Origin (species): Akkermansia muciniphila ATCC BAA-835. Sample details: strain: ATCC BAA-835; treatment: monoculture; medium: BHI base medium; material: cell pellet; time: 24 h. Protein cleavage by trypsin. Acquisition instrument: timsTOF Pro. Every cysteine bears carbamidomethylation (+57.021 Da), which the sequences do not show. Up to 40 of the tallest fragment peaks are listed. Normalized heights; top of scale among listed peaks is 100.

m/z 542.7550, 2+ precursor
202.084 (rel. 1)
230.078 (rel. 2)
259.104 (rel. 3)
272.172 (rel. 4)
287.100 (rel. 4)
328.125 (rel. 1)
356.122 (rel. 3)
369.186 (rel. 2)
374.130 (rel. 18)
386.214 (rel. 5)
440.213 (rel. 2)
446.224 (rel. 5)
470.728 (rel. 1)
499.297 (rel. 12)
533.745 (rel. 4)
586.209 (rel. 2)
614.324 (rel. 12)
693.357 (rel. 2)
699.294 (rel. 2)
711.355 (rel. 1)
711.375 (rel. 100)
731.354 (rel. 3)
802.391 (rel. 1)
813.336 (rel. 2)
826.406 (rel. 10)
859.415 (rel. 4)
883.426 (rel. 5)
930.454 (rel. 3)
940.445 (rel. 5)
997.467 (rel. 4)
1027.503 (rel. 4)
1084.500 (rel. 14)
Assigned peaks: 711.375 y6 | 374.130 b5 | 1084.500 precursor | 499.297 y4 | 614.324 y5 | 826.406 y7 | 386.214 y3 | 940.445 y9 | 883.426 y8 | 272.172 y2 | 997.467 y10 | 533.745 precursor-H2O 2+ | 287.100 internal GGGD | 356.122 b5-H2O | 259.104 b4 | 813.336 b9 | 440.213 internal PDLN | 586.209 b7 | 699.294 b8 | 369.186 y3-NH3 | 230.078 internal GGD | 470.728 y9 2+ | 202.084 b3
Hits:
- SGGGDPDLNPR 99%
Monoisotopic mass: 1083.4945 Da | Precursor error: +0.9 ppm | Share of listed intensity explained: 90% | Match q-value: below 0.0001 | Protein match: Probable transcriptional regulatory protein Amuc_0709 (Amuc_0709, B2UQ11) | Location: 38-48 | Taxon: Akkermansia muciniphila | Observed mass: 1083.495 Da | Residues whose order the peaks leave open: P10-R11